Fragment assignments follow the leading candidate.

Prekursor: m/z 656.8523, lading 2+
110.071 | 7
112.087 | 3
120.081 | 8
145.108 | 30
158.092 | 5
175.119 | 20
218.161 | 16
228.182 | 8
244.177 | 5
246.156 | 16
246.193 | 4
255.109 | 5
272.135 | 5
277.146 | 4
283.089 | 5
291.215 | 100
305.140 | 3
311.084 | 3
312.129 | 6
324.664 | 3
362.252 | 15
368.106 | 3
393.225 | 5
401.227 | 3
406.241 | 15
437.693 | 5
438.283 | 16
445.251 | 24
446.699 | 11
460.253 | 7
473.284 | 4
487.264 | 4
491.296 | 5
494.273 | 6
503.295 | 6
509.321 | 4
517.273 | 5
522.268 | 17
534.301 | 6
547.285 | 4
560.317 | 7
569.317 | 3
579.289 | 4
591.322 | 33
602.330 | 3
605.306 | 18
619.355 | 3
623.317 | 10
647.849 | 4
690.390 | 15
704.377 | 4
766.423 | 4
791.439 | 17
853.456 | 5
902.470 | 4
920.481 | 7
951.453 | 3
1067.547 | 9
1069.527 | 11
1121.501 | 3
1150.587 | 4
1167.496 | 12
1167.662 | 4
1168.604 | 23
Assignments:
120.081: immonium F
145.108: whole tag
218.161: a1+
246.156: b1+
291.215: y1+
393.225: b2+
406.241: y2+
494.273: a3+
517.273: y3-NH3+
522.268: b3+
534.301: y3+
591.322: y4+
605.306: b4-H2O+
623.317: b4+
647.849: precursor-H2O++
690.390: y5+
704.377: b5-H2O+
791.439: y6+
902.470: y7-H2O+
920.481: y7+
1067.547: y8+
Peptide candidates: {"(+144.10)-TFETVGQDK(+144.10)": 0.99}
Chemical formula: C52[13C]6H93N13[15N]2O19 | Monoisotopic mass: 1311.6914 Da | Matched intensity: 55% | Cleavages seen: 8 of 8 | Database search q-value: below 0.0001 | Species: Mus musculus | Neutral mass: 1311.690 Da | Order not shown by the fragments: none

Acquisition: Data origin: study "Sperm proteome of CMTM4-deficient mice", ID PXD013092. Biological source: Mus musculus. Experimental condition: material: sperm; itraq mix: Cmtm4 knockout and wild type. Proteolytic enzyme: trypsin. What were the spectra measured on? Q Exactive.